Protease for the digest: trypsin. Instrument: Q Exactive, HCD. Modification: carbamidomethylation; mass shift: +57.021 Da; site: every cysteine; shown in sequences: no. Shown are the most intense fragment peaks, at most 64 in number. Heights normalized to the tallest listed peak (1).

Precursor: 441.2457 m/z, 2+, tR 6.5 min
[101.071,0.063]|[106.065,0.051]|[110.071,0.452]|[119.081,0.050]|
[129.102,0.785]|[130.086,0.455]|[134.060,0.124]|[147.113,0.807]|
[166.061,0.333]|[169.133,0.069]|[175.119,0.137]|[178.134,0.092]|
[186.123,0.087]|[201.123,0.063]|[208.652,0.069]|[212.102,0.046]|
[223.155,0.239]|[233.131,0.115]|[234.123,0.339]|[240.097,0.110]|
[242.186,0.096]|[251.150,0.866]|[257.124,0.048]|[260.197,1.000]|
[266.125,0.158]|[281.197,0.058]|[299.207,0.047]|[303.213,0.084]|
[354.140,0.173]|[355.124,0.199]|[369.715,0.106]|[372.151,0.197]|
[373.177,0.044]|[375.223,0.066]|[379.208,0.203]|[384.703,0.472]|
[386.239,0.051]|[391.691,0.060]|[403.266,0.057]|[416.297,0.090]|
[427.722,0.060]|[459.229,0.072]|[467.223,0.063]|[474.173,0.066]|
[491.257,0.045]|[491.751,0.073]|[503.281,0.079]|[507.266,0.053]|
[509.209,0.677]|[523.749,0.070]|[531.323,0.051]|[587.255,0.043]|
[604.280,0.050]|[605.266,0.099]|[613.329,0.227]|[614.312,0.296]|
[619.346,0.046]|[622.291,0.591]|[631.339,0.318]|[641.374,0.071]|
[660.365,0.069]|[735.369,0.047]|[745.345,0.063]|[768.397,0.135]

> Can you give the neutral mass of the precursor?
880.477 Da, i.e. (m/z − 1.00728) × 2.

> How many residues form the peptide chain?
Its length is 7 residues.

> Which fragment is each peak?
{"101.071": "immonium Q", "110.071": "immonium H", "129.102": "y_1-H2O", "130.086": "y_1-NH3", "147.113": "y_1", "223.155": "a_2", "242.186": "y_2-H2O", "251.150": "b_2", "257.124": "int(QQ)", "260.197": "y_2", "266.125": "int(HQ)", "372.151": "int(QQD)", "375.223": "y_3", "379.208": "b_3", "384.703": "y_6^2+", "503.281": "y_4", "507.266": "b_4", "509.209": "int(HQQD)", "604.280": "b_5-H2O", "605.266": "b_5-NH3", "613.329": "y_5-H2O", "614.312": "y_5-NH3", "622.291": "b_5", "631.339": "y_5", "768.397": "y_6"}

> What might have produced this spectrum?
LHQQDIK - firm, 99%

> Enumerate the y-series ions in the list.
y1, y2, y3, y4, y5 and y6.

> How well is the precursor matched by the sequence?
Against the calculated m/z of 441.2456, the error is +0.2 ppm.

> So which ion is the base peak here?
You are looking at y_2 at m/z 260.197, which corresponds to the last 2 residues (IK), charge 1+.